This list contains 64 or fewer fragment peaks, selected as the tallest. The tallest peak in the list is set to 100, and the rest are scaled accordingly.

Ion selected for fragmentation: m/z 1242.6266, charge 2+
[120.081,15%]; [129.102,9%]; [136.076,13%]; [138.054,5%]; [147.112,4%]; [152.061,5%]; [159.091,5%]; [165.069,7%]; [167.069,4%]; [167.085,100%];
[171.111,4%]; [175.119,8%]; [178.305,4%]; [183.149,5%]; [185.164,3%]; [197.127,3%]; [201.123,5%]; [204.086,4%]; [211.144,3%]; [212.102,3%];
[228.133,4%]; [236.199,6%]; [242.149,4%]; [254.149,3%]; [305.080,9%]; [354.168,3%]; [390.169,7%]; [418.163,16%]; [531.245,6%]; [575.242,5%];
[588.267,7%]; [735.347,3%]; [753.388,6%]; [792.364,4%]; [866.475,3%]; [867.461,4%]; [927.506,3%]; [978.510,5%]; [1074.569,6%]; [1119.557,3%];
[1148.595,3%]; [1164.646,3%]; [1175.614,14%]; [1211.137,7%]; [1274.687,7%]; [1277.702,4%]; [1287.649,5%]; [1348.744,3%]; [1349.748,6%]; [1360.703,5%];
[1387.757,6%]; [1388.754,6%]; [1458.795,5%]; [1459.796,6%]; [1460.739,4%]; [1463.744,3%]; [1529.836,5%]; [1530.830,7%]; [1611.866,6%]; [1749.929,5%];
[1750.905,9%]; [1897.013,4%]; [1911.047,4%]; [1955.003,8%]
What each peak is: b3 at 418.163; imm F at 120.081; y10 at 1175.614; imm Y at 136.076; b2 at 305.080; b17-CH4SO at 1750.905; y1 at 175.119; b19-CH4SO at 1955.003; b5 at 588.267; y11 at 1274.687; a3 at 390.169; y14 M+1 at 1530.830; y12 M+1 at 1388.754; y13 M+1 at 1459.796; y12 at 1387.757; b4 at 531.245; y9 at 1074.569; y16 at 1749.929; y13 at 1458.795; y14 at 1529.836; y17 at 1897.013; b7 at 792.364; b6 at 735.347; b3-CH4SO at 354.168; y16-H2O++ at 866.475; y8 at 927.506
Sequence: (+42.01)-M(+15.99)DLIGFGYAALVTFGSIFGYKR
Assignment confidence: 0.99
Other possibilities: none
Bonds covered: 14 of 21; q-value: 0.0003; Protein's organism: Homo sapiens; Neutral mass: 2483.239 Da; Order not shown by the fragments: M1-D2, G15-K21

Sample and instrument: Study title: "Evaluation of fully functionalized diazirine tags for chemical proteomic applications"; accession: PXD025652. Species: Homo sapiens. Digestion: trypsin. Instrument: Orbitrap Fusion Lumos (fragmentation by HCD).